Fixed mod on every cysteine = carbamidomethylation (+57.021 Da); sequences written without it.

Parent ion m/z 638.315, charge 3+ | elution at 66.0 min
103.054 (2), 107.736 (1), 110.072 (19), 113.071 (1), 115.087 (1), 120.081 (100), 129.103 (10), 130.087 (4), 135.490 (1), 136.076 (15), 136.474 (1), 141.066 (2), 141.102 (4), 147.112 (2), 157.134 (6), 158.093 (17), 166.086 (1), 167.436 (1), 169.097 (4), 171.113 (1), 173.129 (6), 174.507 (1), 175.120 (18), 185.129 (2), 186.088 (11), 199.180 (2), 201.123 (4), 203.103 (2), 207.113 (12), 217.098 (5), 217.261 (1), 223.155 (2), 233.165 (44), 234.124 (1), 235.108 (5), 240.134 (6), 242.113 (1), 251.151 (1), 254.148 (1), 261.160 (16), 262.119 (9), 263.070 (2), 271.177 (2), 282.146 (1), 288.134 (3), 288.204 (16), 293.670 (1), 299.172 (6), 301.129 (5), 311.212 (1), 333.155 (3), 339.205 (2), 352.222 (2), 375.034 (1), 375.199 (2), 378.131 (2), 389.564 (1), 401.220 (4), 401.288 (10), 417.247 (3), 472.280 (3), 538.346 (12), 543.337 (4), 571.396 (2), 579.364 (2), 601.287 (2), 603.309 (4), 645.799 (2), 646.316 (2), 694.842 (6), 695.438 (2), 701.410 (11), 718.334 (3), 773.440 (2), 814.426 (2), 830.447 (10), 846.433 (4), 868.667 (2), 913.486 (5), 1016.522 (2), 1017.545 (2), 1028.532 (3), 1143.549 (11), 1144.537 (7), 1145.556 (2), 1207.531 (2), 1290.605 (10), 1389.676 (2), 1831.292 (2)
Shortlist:
  LFNALFDDM[Oxidation]EYHILR [very high]
Elemental formula: C88H129N21O25S
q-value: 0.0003
Source protein: Polyribonucleotide nucleotidyltransferase (pnp, A0A0B7H0R7)
Order taken from the database: L1-F2, A4-F6, D7-M9
Peak annotations: imm(H) = 110.07, imm(F) = 120.08, imm(Y) = 136.08, int(AL-CO) = 157.13, y1-NH3 = 158.09, y1 = 175.12, int(AL) = 185.13, int(NA) = 186.09, int(HI-CO) = 223.16, a2 = 233.17, int(FN-CO) = 234.12, int(HI) = 251.15, b2 = 261.16, int(FN) = 262.12, int(DM[Oxidation]) = 263.07, y2-NH3 = 271.18, y2 = 288.20, int(NAL) = 299.17, int(YH) = 301.13, int(FNA) = 333.16, b3 = 375.20, int(FDD) = 378.13, y3 = 401.29, y4 = 538.35, y5 = 701.41, y6 = 830.45, y7-CH4SO = 913.49, y9-CH4SO = 1143.55, y9 = 1207.53, y10-CH4SO = 1290.61

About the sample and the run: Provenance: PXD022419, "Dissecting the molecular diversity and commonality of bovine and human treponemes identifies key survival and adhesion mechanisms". The sample: material: cell pellet. Protein cleavage by trypsin. Acquisition was done on Q Exactive.